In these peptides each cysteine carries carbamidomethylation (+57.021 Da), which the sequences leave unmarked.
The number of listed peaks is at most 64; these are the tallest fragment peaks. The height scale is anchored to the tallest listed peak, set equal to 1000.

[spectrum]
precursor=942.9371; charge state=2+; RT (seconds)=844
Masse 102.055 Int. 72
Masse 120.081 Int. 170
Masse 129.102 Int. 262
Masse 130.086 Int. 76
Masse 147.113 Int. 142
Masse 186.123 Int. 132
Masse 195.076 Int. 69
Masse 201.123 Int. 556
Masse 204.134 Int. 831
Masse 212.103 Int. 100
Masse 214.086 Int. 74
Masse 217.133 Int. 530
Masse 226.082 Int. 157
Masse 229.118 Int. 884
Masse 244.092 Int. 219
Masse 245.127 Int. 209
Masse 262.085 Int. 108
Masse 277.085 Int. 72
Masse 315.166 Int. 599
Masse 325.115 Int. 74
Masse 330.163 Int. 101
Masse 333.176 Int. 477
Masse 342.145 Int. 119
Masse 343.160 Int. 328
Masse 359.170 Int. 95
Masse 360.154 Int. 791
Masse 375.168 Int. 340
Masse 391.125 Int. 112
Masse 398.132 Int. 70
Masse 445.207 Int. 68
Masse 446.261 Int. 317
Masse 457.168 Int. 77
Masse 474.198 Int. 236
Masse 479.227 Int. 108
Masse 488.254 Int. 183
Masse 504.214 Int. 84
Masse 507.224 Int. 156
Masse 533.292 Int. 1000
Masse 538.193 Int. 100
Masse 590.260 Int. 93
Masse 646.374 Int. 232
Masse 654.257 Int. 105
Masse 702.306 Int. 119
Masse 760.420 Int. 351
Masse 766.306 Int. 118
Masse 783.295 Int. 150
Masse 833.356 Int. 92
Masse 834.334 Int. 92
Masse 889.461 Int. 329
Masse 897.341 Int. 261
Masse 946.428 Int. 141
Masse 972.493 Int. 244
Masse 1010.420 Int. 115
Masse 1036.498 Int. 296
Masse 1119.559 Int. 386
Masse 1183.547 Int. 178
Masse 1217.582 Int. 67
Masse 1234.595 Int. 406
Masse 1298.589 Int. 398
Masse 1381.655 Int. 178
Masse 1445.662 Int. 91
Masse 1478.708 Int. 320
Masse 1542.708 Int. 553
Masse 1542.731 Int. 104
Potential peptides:
1) VENPFDFM[+15.9949]ENISLEGK, confident
Modified residues: oxidation on M8; Calculated mass: 1883.8611 Da; Mass error: -0.8 ppm; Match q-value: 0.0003; Order taken from the database: V1-E2
Assigned peaks: 147.113 [y1] | 204.134 [y2] | 333.176 [y3] | 446.261 [y4] | 533.292 [y5] | 646.374 [y6] | 760.420 [y7] | 889.461 [y8] | 1036.498 [y9] | 1298.589 [y11] | 1445.662 [y12] | 1542.708 [y13] | 229.118 [b2] | 343.160 [b3] | 702.306 [b6] | 129.102 [y1-18] | 130.086 [y1-17] | 186.123 [y2-18] | 972.493 [y9-64] | 1119.559 [y10-64] | 1234.595 [y11-64] | 1381.655 [y12-64] | 1478.708 [y13-64] | 201.123 [a2] | 315.166 [a3] | 212.103 [NP internal] | 217.133 [PF-28 internal] | 226.082 [EN-18 internal] | 244.092 [EN internal] | 245.127 [PF internal] | 277.085 [M[+15.9949]E internal] | 330.163 [SLE internal] | 359.170 [NPF internal] | 360.154 [PFD internal] | 391.125 [M[+15.9949]EN internal] | 474.198 [NPFD internal] | 504.214 [M[+15.9949]ENI internal] | 507.224 [PFDF internal] | 538.193 [FM[+15.9949]EN internal] | 654.257 [PFDFM[+15.9949] internal] | 102.055 [imm. E] | 120.081 [imm. F]

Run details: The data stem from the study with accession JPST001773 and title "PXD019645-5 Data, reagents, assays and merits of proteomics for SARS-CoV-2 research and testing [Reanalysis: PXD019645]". Protease used: trypsin. Which instrument? Orbitrap Fusion Lumos.